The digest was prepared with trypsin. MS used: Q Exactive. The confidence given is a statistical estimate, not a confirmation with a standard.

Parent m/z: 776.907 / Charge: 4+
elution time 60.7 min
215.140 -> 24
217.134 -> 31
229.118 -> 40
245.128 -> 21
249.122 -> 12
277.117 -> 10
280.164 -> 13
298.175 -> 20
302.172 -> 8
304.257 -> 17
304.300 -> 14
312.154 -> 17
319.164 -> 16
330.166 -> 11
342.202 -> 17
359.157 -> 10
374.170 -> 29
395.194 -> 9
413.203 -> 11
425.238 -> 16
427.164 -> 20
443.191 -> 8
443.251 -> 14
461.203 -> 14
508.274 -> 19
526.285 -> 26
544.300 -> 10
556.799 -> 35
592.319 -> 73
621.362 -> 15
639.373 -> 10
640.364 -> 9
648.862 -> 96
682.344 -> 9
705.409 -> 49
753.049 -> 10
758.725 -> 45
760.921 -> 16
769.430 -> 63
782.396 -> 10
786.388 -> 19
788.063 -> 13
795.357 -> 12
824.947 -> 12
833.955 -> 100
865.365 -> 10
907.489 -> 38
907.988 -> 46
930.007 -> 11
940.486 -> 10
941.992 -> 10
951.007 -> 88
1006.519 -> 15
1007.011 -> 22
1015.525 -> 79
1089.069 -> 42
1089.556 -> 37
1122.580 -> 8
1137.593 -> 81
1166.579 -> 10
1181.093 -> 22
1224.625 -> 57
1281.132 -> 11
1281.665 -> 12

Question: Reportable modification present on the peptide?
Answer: No reportable modification.

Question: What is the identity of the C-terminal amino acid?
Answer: Arginine, i.e. R.

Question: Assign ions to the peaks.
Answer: 833.955 (y14++) | 648.862 (y11++) | 951.007 (y16++) | 1137.593 (y19++) | 1015.525 (y17++) | 592.319 (y10++) | 769.430 (y13++) | 1224.625 (y21++) | 705.409 (y12++) | 907.988 (y15++ isotope) | 758.725 (y19+++) | 1089.069 (y18++) | 229.118 (b2) | 907.489 (y15++) | 556.799 (y9++) | 217.134 (internal-PF-CO) | 374.170 (internal-PFE) | 526.285 (b5-H2O) | 215.140 (internal-LT) | 1181.093 (y20++) | 1007.011 (y17-NH3++) | 245.128 (internal-PF) | 786.388 (y6) | 312.154 (internal-DLT-H2O) | 342.202 (b3) | 425.238 (b4-H2O) | 760.921 (y13-NH3++) | 1006.519 (y17-H2O++) | 443.251 (b4) | 461.203 (internal-SPFE) | 824.947 (y14-H2O++) | 249.122 (internal-TF) | 330.166 (internal-DLT) | 639.373 (b6-H2O) | 544.300 (b5) | 941.992 (y16-H2O++) | 277.117 (internal-FE) | 302.172 (internal-TIS)

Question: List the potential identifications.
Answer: LDLTTISSPFESFEQLLAGIRPHTFER
How sure: high
Also possible: none found

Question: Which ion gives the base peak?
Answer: What appears at m/z 833.955 is y14++, namely the last 14 residues (EQLLAGIRPHTFER), charge 2+.

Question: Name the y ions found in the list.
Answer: y6, y9, y10, y11, y12, y13, y14, y15, y16, y17, y18, y19, y20 and y21.